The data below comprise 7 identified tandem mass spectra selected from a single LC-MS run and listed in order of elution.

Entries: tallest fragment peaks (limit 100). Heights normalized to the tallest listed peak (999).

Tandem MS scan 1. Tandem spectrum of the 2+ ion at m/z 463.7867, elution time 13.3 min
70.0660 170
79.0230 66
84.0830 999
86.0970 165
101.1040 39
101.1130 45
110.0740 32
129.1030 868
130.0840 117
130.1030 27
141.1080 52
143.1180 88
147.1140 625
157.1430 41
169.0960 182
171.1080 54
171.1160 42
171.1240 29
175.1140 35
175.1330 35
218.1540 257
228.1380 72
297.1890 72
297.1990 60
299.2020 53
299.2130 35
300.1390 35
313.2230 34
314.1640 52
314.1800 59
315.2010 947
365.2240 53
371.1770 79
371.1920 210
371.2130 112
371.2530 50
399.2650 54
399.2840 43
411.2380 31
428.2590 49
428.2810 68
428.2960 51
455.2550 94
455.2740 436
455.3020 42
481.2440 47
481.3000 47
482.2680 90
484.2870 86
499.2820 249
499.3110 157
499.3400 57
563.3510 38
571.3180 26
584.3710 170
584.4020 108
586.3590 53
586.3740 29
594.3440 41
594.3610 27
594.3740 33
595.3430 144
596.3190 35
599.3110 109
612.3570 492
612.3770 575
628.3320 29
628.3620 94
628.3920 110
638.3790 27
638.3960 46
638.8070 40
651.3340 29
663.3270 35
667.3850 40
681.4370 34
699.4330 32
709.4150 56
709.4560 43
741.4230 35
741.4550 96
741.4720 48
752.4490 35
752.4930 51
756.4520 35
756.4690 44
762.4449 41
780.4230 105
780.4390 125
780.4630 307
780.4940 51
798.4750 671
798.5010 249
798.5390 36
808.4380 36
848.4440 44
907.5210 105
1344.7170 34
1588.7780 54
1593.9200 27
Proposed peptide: KGLEAIPAK
Confidence: almost certain
Mods: none
Bond coverage: 7 of 8
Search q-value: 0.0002
Protein: 5-methyltetrahydropteroyltriglutamate--homocysteine methyltransferase (metE, A0ABN8VG45)
Labelled peaks: immonium P 70.0660, immonium L/I 86.0970, y(1)-H2O 129.1030, y(1)-NH3 130.0840, y(1) 147.1140, b(2)-NH3 169.0960, y(2) 218.1540, b(3) 299.2130, y(3) 315.2010, int GLEA 371.1920, y(4) 428.2810, p-NH3^2 455.2740, b(5)-NH3 482.2680, b(5) 499.2820, b(6)-H2O 594.3610, b(6)-NH3 595.3430, b(6) 612.3770, y(6) 628.3620, b(7) 709.4150, y(7) 741.4550, b(8)-H2O 762.4449, b(8) 780.4630, y(8) 798.4750

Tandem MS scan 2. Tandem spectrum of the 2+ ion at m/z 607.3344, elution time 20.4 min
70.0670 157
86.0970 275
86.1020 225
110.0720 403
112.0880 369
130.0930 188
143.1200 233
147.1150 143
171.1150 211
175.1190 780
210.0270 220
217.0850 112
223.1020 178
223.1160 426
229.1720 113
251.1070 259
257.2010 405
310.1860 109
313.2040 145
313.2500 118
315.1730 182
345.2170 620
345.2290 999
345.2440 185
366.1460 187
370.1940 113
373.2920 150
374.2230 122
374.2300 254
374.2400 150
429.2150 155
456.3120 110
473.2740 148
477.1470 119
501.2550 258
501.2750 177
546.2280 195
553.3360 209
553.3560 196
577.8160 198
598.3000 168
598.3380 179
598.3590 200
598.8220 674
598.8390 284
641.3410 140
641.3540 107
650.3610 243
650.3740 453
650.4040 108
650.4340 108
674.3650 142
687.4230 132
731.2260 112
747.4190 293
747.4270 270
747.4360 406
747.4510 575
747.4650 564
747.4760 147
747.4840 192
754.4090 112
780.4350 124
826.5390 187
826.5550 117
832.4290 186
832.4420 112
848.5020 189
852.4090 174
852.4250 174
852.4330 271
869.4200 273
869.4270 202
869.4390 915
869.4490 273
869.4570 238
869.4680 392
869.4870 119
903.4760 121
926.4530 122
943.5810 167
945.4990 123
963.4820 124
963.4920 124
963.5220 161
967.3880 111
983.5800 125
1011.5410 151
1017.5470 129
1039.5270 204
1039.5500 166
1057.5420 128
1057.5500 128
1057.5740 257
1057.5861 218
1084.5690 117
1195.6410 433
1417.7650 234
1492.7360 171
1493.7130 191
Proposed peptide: RPGSGVSLDGLR
Confidence: almost certain
Mods: none
Bond coverage: 7 of 11
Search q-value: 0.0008
Protein: Phosphoenolpyruvate carboxylase (ppc, A0A927BHP2)
Labelled peaks: immonium P 70.0670, immonium L/I 86.0970, immonium R-NH3 112.0880, y(1) 175.1190, y(3) 345.2290, p-H2O^2 598.3380, p-NH3^2 598.8220, b(7) 641.3410, b(8) 754.4090, b(9)-NH3 852.4250, b(9) 869.4490, y(9) 903.4760, b(10) 926.4530, b(11) 1039.5500, y(11) 1057.5740

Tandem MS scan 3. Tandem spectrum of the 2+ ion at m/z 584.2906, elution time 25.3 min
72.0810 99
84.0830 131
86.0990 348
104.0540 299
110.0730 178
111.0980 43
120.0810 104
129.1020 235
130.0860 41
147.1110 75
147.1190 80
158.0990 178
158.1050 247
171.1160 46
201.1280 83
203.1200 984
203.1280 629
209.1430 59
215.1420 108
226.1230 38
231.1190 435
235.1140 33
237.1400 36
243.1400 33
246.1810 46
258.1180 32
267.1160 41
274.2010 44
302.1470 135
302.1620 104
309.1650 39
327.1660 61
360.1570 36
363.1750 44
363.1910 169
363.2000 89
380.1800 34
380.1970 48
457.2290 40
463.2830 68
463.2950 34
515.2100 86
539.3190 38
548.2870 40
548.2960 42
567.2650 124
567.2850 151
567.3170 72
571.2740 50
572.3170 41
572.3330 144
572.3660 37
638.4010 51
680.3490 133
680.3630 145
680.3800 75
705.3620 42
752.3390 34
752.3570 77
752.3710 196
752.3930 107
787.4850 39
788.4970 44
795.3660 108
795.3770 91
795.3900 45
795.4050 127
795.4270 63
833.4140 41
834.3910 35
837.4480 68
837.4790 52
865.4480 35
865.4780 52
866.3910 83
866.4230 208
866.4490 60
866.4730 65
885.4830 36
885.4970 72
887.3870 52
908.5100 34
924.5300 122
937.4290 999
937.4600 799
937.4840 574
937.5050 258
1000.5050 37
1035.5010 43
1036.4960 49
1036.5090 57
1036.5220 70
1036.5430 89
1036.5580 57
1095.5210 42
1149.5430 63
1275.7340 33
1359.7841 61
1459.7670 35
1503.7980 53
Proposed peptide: MVAADLGFSEK
Confidence: almost certain
Mods: none
Bond coverage: 8 of 10
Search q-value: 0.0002
Labelled peaks: immonium V 72.0810, immonium L/I 86.0990, immonium M 104.0540, immonium F 120.0810, y(1)-H2O 129.1020, y(1)-NH3 130.0860, y(1) 147.1110, a(2) 203.1200, b(2) 231.1190, y(3) 363.1910, y(5) 567.2850, y(6) 680.3630, y(7) 795.3900, y(8) 866.4230, y(9) 937.4600, y(10) 1036.5220

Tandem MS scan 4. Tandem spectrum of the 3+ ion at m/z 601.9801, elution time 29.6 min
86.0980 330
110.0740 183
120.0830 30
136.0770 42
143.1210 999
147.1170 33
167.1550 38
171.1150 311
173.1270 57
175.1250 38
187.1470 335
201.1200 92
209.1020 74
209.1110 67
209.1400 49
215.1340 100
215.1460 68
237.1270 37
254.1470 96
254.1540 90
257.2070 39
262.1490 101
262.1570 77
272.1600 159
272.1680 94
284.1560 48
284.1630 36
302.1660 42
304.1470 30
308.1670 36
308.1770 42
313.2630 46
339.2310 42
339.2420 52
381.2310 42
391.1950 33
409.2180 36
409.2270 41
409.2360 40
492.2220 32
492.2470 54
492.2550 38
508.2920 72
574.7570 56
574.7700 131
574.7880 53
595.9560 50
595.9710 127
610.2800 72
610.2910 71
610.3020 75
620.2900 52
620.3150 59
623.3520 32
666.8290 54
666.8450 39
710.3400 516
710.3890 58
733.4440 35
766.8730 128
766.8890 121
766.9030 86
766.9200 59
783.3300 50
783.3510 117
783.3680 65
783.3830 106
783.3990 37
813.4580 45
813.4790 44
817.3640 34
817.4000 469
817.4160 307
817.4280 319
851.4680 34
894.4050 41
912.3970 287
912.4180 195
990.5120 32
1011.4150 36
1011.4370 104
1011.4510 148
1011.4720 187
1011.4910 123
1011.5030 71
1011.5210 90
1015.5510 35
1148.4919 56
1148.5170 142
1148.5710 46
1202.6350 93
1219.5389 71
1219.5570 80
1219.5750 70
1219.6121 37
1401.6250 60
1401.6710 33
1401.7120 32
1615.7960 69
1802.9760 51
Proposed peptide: GITISIAHVEYQTESR
Confidence: almost certain
Mods: none
Bond coverage: 13 of 15
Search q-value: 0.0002
Protein: Elongation factor Tu (tuf, A0ABN8UYK9)
Labelled peaks: immonium L/I 86.0980, immonium H 110.0740, immonium Y 136.0770, b(2) 171.1150, b(3)-H2O 254.1470, y(2) 262.1490, b(3) 272.1600, y(3) 391.1950, int SIAH 409.2180, y(4) 492.2470, y(9)^2 574.7700, p-H2O^3 595.9710, y(10)^2 610.2910, y(5) 620.2900, y(11)^2 666.8290, y(12)^2 710.3400, y(13)^2 766.8890, y(6) 783.3680, y(14)^2 817.4160, y(7)-H2O 894.4050, y(7) 912.3970, y(8) 1011.4720, y(9) 1148.5170, y(10) 1219.5750, y(12)-H2O 1401.6710, y(14)-H2O 1615.7960

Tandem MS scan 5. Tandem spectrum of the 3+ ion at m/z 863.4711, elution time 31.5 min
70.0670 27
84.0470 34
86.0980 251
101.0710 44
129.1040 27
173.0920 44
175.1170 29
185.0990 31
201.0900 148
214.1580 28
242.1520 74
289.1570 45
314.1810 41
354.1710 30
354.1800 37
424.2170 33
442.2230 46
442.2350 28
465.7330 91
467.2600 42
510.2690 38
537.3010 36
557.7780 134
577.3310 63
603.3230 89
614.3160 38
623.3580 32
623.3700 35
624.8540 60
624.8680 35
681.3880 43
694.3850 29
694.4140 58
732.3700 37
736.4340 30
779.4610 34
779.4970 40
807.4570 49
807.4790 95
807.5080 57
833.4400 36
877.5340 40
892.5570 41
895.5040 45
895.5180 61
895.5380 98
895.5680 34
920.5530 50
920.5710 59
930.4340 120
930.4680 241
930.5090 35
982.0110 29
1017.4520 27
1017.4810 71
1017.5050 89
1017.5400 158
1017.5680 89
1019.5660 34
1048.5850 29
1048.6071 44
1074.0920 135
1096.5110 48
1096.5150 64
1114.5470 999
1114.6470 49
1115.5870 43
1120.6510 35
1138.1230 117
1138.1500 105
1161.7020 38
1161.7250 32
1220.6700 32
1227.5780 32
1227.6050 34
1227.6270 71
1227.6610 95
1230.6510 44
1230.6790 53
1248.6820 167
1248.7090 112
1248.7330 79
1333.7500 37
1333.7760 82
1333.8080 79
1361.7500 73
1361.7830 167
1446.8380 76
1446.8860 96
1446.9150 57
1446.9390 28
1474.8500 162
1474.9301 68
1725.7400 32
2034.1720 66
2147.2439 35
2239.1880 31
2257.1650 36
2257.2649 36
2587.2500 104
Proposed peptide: EAIQLALRPAGQILPSPTEGKENR
Confidence: almost certain
Mods: none
Bond coverage: 15 of 23
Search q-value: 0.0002
Labelled peaks: immonium P 70.0670, immonium L/I 86.0980, immonium Q 101.0710, a(2) 173.0920, y(1) 175.1170, b(2) 201.0900, int IQ 242.1520, y(2) 289.1570, b(4)-H2O 424.2170, b(4) 442.2350, y(8)^2 465.7330, int PAGQI 467.2600, b(5)-H2O 537.3010, y(10)^2 557.7780, y(5) 603.3230, y(11)^2 614.3160, b(12)^2 624.8540, b(13)^2 681.3880, y(6) 732.3700, b(8)-H2O 877.5340, b(8) 895.5380, y(8) 930.4680, y(9) 1017.5050, y(19)^2 1017.5680, y(20)^2 1074.0920, y(10) 1114.5470, b(11) 1120.6510, y(21)^2 1138.1230, y(11) 1227.6270, b(12)-H2O 1230.6790, b(12) 1248.7090, b(13) 1361.7830, a(14) 1446.8860, b(14) 1474.8500, y(21)-H2O 2257.2649

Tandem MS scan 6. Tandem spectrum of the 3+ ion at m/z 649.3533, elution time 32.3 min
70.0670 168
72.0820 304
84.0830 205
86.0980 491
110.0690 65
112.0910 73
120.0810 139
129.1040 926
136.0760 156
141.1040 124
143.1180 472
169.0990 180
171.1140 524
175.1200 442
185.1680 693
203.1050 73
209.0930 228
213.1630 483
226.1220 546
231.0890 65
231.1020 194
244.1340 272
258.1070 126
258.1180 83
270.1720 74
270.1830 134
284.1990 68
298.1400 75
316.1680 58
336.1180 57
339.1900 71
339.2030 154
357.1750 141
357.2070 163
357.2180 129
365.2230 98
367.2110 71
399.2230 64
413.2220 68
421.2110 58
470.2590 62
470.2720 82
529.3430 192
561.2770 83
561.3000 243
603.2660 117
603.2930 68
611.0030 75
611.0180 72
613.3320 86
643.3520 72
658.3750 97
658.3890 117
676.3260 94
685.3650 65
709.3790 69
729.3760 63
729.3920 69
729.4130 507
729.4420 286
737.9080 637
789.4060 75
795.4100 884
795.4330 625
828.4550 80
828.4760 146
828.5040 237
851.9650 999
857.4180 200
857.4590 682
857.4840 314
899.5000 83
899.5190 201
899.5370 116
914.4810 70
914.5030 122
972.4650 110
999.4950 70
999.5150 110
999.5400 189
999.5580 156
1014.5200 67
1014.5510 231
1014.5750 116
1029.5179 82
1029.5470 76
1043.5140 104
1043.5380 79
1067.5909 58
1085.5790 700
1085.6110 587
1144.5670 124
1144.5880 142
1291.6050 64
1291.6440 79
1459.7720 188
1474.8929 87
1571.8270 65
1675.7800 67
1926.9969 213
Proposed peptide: DKLDGYVRPLLDVSAER
Confidence: highly likely
Mods: none
Bond coverage: 9 of 16
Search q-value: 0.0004
Labelled peaks: immonium P 70.0670, immonium V 72.0820, immonium L/I 86.0980, immonium Y 136.0760, y(1) 175.1200, b(2)-H2O 226.1220, b(2) 244.1340, int DGY 336.1180, b(3)-H2O 339.2030, b(3) 357.2180, y(5) 561.3000, p-H2O^3 643.3520, y(6) 676.3260, y(13)-NH3^2 729.3920, y(13)^2 737.9080, y(7) 789.4060, y(14)^2 795.4100, y(15)^2 851.9650, y(9) 999.5400, b(14) 1571.8270
Probable co-eluting peptide: VIADAVAEGLIAR [z=2] - b(3) 284.1990, b(4) 399.2230, b(5) 470.2590, y(5) 529.3430, y(6) 658.3890, y(9) 899.5370

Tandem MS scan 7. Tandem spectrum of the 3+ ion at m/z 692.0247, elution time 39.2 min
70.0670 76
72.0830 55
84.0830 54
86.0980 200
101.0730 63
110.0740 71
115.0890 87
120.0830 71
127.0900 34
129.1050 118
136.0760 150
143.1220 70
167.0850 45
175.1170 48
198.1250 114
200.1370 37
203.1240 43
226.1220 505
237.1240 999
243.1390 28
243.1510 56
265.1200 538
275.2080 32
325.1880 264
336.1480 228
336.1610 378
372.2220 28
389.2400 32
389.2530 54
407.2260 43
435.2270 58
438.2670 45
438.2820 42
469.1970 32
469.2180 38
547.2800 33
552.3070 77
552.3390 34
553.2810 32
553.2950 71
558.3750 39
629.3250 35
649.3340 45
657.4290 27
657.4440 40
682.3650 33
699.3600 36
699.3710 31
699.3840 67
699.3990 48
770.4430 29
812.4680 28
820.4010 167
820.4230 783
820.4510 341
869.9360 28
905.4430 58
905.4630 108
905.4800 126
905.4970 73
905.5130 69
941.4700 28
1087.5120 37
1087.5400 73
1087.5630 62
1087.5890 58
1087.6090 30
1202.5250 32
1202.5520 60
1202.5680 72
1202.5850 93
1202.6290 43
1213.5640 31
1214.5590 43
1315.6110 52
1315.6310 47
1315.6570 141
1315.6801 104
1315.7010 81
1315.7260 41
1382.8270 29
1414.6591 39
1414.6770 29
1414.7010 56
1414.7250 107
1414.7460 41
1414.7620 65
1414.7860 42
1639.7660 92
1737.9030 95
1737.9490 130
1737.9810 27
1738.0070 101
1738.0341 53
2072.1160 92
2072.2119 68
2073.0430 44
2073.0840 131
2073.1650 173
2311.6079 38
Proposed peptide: TYAVPQVIDSMGIFYNKK
Confidence: almost certain
Mods: none
Bond coverage: 12 of 17
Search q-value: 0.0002
Labelled peaks: immonium P 70.0670, immonium V 72.0830, immonium L/I 86.0980, immonium F 120.0830, immonium Y 136.0760, a(2) 237.1240, b(2) 265.1200, y(2) 275.2080, int VPQ 325.1880, b(3) 336.1610, y(3)-NH3 372.2220, y(3) 389.2530, b(4) 435.2270, y(4) 552.3070, int FYNK 553.2810, int PQVID 553.2950, y(11)-H2O^2 649.3340, y(5)-NH3 682.3650, y(12)-NH3^2 699.3600, y(5) 699.3840, y(6) 812.4680, y(14)^2 820.4230, y(16)^2 905.4800, y(9) 1087.5630, y(10) 1202.5850, y(11) 1315.6801, y(12) 1414.7460

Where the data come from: Sample source (organism): Streptomyces globisporus. Mycelium sonicated in ammonium bicarbonate, TCA/acetone precipitation, DTT reduction, iodoacetamide alkylation, trypsin/LysC digestion; microflow C18 LC (90 min gradient) on a TripleTOF 5600, positive ESI, data-dependent acquisition. The enzyme used for digestion was trypsin. The instrument was TripleTOF 5600.